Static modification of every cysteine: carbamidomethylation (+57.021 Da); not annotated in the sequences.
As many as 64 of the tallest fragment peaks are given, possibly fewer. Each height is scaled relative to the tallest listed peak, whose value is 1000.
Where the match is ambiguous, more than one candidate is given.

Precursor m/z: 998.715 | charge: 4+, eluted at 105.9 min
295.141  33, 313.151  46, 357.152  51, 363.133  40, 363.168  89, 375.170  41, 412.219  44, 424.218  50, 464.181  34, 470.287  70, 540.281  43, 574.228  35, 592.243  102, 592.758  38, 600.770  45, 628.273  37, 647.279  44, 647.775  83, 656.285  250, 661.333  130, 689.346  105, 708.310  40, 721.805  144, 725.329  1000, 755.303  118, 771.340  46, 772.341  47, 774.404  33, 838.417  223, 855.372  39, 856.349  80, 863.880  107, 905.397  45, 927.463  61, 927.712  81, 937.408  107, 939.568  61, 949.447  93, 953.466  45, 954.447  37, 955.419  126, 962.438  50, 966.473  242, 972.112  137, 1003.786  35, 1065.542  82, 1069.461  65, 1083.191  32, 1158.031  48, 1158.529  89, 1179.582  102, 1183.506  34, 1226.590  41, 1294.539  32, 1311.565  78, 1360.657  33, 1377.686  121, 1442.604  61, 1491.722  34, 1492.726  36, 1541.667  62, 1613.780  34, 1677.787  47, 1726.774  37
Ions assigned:
424.218,y(3) +YNK
363.133,b(4)
464.181,b(5) +T
592.243,b(6) +Q
755.303,b(7) +Y
856.349,b(8) +T
955.419,b(9) +V
1069.461,b(10) +N
1183.506,b(11) +N
1311.565,b(12) +Q
1442.604,b(13) +M
1541.667,b(14) +V
574.228,b(6)-H2O
937.408,b(9)-H2O
1294.539,b(12)-NH3
Interpretation: M[+15.9949]GGTTQYTVNNQMVNATLMNIADNPTNVQLPGM[+31.9898]YNK, 20%; alternatively M[+15.9949]GGTTQYTVNNQMVNATLM[+31.9898]NIADNPTNVQLPGMYNK, 15%

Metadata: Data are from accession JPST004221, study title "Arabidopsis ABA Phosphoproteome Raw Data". The sample was sourced from Arabidopsis thaliana. Recorded for this sample: strain: Col-0; genotype: wild type; material: shoot; treatment: abscisic acid (ABA); dose: 50 µM; time: 90 min; extract: phosphopeptide enrichment (HAMMOC). Digestion was done with trypsin. Fragmentation by HCD; spectra measured on Q Exactive.